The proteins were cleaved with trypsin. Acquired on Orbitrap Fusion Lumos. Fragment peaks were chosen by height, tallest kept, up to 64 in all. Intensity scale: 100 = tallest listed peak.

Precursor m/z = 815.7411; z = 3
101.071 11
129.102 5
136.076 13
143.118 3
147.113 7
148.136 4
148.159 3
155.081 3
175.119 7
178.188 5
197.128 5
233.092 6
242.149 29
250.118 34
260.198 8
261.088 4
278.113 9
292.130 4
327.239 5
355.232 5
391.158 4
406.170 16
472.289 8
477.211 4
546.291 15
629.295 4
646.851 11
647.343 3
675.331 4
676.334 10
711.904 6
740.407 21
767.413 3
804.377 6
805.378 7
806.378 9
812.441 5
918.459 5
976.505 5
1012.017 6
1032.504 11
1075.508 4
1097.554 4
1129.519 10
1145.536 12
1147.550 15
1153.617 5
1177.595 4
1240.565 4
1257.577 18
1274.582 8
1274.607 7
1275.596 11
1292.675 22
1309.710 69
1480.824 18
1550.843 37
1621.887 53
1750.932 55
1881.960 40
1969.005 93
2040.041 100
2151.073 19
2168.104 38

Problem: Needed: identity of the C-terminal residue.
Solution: That is arginine (R).

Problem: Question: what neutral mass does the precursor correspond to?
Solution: 2444.201 Da, which is the difference m/z − 1.00728 multiplied by 3.

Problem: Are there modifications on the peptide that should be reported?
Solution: No, there is none to report.

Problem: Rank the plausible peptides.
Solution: NYQASMEAAGIPVSFGGHRPLSR (prob. 99%)

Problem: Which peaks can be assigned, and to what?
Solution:
* 101.071 = immonium Q
* 136.076 = immonium Y
* 175.119 = y1
* 197.128 = internal-PV
* 242.149 = internal-AGI
* 250.118 = a2
* 261.088 = b2-NH3
* 278.113 = b2
* 292.130 = internal-YQ
* 406.170 = b3
* 472.289 = y4
* 477.211 = b4
* 646.851 = y12-NH3^2+
* 711.904 = y13^2+
* 740.407 = y14^2+
* 767.413 = y15-NH3^2+
* 976.505 = y19-NH3^2+
* 1012.017 = y20-NH3^2+
* 1292.675 = y12-NH3
* 1309.710 = y12
* 1550.843 = y15
* 1621.887 = y16
* 1750.932 = y17
* 1881.960 = y18
* 1969.005 = y19
* 2040.041 = y20
* 2151.073 = y21-NH3
* 2168.104 = y21